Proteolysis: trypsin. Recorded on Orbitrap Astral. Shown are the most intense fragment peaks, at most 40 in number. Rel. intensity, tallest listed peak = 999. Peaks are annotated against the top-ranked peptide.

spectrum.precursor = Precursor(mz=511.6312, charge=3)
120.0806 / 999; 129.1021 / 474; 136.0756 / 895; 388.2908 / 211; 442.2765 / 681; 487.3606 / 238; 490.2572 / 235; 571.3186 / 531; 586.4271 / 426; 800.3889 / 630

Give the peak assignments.
388.2908 = y3 +LKK, 487.3606 = y4 +V, 586.4271 = y5 +V, 442.2765 = b4, 571.3186 = b5 +E, 800.3889 = b7 +ND, 129.1021 = y1-H2O, 120.0806 = Imm-F

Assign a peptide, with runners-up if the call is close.
RATLENDFVVLKK
Certainty: confident, 99%

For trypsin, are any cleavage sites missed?
2, after R1 and K12.

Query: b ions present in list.
b4, b5 and b7.

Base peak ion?
The ion Imm-F accounts for m/z 120.0806: the immonium ion of phenylalanine.